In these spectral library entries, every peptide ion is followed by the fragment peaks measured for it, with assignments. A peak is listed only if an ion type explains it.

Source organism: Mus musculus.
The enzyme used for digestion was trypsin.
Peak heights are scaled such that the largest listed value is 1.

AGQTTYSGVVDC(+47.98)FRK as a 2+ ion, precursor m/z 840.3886
101.071 / 0.50 = a2
112.087 / 0.03 = immonium R-NH3
129.066 / 0.20 = b2
129.102 / 0.07 = y1-H2O
130.086 / 0.04 = y1-NH3
136.076 / 0.19 = immonium Y
147.112 / 0.06 = y1
185.092 / 0.15 = int TT-H2O
186.088 / 0.15 = int GQ
202.117 / 0.04 = int QT-CO
203.102 / 0.04 = int TT
212.103 / 0.17 = int QT-H2O
229.128 / 0.08 = a3
230.113 / 0.08 = int QT
237.122 / 0.04 = int TY-CO
247.107 / 0.04 = int TY-H2O
257.124 / 0.34 = b3
265.116 / 0.03 = int TY
269.124 / 0.11 = int GQT-H2O
285.204 / 0.11 = y2-H2O
286.185 / 0.06 = y2-NH3
287.135 / 0.07 = int GQT
303.214 / 1.00 = y2
330.176 / 0.04 = a4
340.161 / 0.14 = b4-H2O
341.147 / 0.05 = b4-NH3
358.172 / 0.15 = b4
433.257 / 0.04 = y3-NH3
441.209 / 0.16 = b5-H2O
450.281 / 0.62 = y3
455.168 / 0.05 = int C(+47.98)FR
570.195 / 0.04 = int DC(+47.98)FR
601.276 / 0.83 = y4
691.300 / 0.04 = b7-H2O
698.288 / 0.04 = y5-H2O
699.281 / 0.06 = y5-NH3
716.302 / 0.52 = y5
798.343 / 0.04 = y6-NH3
815.370 / 0.71 = y6
847.387 / 0.05 = b9-H2O
914.440 / 0.17 = y7
954.428 / 0.04 = y8-NH3
971.459 / 0.58 = y8
1041.464 / 0.06 = y9-NH3
1058.491 / 0.86 = y9
1203.545 / 0.04 = y10-H2O
1221.558 / 0.52 = y10
1304.588 / 0.04 = y11-H2O
1322.599 / 0.25 = y11
1423.652 / 0.13 = y12
Est. probability: 0.90

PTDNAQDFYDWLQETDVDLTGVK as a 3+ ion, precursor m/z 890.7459
101.071 / 0.09 = immonium Q
102.055 / 0.03 = immonium E
120.081 / 0.23 = immonium F
129.102 / 0.10 = y1-H2O
130.086 / 0.07 = y1-NH3
136.076 / 0.25 = immonium Y
147.113 / 0.11 = y1
159.092 / 1.00 = immonium W
171.112 / 0.04 = a2
199.107 / 0.03 = b2
201.122 / 0.03 = int DL-CO
217.081 / 0.04 = int TD
229.119 / 0.02 = int DL
230.113 / 0.02 = int QE-CO
235.107 / 0.04 = int DF-CO
240.097 / 0.03 = int QE-H2O
242.150 / 0.10 = int LQ
246.181 / 0.03 = y2
258.109 / 0.08 = int QE
263.103 / 0.03 = int DF
279.096 / 0.06 = int YD
303.203 / 0.15 = y3
314.136 / 0.06 = b3
404.250 / 0.17 = y4
411.150 / 0.03 = b4-NH3
426.165 / 0.04 = int DFY
428.177 / 0.07 = b4
429.173 / 0.02 = int DNAQ
431.177 / 0.04 = int TDVD
445.191 / 0.02 = int ETDV
471.221 / 0.03 = a5
482.190 / 0.04 = b5-NH3
499.215 / 0.12 = b5
517.333 / 0.18 = y5
541.192 / 0.03 = int DFYD
593.801 / 0.11 = y11-H2O++
609.266 / 0.03 = b6-H2O
610.244 / 0.07 = b6-NH3
627.272 / 0.15 = b6
632.361 / 0.21 = y6
724.290 / 0.05 = b7-H2O
731.432 / 0.17 = y7
742.297 / 0.21 = b7
846.458 / 0.20 = y8
872.336 / 0.06 = b8-NH3
929.489 / 0.03 = y9-H2O
947.504 / 0.34 = y9
1035.415 / 0.04 = b9-NH3
1052.423 / 0.08 = b9
1058.531 / 0.08 = y10-H2O
1076.545 / 0.33 = y10
1149.454 / 0.03 = b10-H2O
1150.432 / 0.06 = b10-NH3
1167.457 / 0.49 = b10
1186.583 / 0.08 = y11-H2O
1187.583 / 0.25 = y11-NH3
1204.604 / 0.25 = y11
1317.692 / 0.07 = y12
1335.525 / 0.03 = b11-H2O
1336.510 / 0.04 = b11-NH3
1353.543 / 0.06 = b11
Est. probability: 0.99

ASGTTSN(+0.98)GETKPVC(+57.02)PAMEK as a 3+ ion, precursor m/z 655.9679
101.107 / 0.06 = immonium K
102.055 / 0.06 = immonium E
129.102 / 1.00 = y1-H2O
130.086 / 0.14 = y1-NH3
131.082 / 0.41 = a2
133.042 / 0.05 = immonium C(cam)
141.065 / 0.13 = b2-H2O
147.113 / 0.31 = y1
159.076 / 0.37 = b2
198.086 / 0.19 = b3-H2O
228.097 / 0.08 = int SGT-H2O
230.149 / 0.18 = int TK
246.107 / 0.08 = int SGT
258.144 / 0.16 = y2-H2O
276.155 / 0.13 = y2
299.134 / 0.06 = b4-H2O
400.183 / 0.07 = b5-H2O
407.193 / 0.08 = y3
466.222 / 0.16 = y8++
485.253 / 0.05 = int KPVC(+57.02)
530.277 / 0.09 = y9++
575.287 / 0.33 = y5
673.825 / 0.18 = y12++
731.332 / 0.14 = y13++
735.316 / 0.22 = y6
774.853 / 0.34 = y14++
825.379 / 0.27 = y15++
834.384 / 0.09 = y7
875.894 / 0.08 = y16++
895.402 / 0.07 = y17-H2O++
904.412 / 0.25 = y17++
931.439 / 0.80 = y8
947.918 / 0.06 = y18++
1059.530 / 0.09 = y9
1160.572 / 0.13 = y10
1346.637 / 0.05 = y12
Est. probability: 0.99